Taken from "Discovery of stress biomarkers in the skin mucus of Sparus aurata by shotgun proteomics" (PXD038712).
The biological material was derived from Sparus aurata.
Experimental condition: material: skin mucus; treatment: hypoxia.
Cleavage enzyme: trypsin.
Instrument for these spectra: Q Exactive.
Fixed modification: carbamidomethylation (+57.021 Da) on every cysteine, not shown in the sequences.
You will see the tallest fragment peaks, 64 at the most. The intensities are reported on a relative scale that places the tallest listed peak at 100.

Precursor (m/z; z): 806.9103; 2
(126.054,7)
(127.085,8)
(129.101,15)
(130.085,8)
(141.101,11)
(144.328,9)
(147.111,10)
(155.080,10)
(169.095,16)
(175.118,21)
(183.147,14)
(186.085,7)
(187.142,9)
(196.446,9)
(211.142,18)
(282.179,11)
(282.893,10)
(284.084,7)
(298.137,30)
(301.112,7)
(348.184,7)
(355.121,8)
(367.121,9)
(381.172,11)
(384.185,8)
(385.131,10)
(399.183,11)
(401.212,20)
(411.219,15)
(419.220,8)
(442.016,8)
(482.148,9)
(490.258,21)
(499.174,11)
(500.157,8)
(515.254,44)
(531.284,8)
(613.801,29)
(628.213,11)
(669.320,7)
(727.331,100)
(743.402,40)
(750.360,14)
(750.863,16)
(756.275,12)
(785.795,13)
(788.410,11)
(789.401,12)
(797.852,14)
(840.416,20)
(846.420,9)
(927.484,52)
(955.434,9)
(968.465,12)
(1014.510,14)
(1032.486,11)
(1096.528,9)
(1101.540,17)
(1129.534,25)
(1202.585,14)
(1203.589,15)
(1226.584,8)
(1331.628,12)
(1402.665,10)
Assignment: LPAETSSPSPGVAANSK
Assignment confidence: very strong
Modified residues: none
Chemical formula: C68H113N19O26
Mass error: -2.7 ppm
Intensity explained: 40%
Backbone bonds with an ion: 12 of 16
Protein match: SAP domain containing ribonucleoprotein (sarnp, A0A671UZD7)
Location: 134-150
Taxon: Sparus aurata
Termini: one end was not made by the enzyme
Stretches of unproven order: P8-S9, P10-V12, N15-S16
Ion assignments: y(1) +K (147.111), y(3) +NS (348.184), y(4) +A (419.220), y(5) +A (490.258), y(8) +PGV (743.402), y(10) +PS (927.484), y(11) +S (1014.510), y(12) +S (1101.540), y(13) +T (1202.585), y(14) +E (1331.628), y(15) +A (1402.665), y(16)++ +P (750.360), b(2) +LP (211.142), b(3) +A (282.179), b(4) +E (411.219), y(1)-H2O (129.101), y(1)-NH3 (130.085), y(4)-H2O (401.212), a(2) (183.147), int. PAE (298.137), int. PAET (399.183), y(16)++ isotope (750.863), y(13) isotope (1203.589)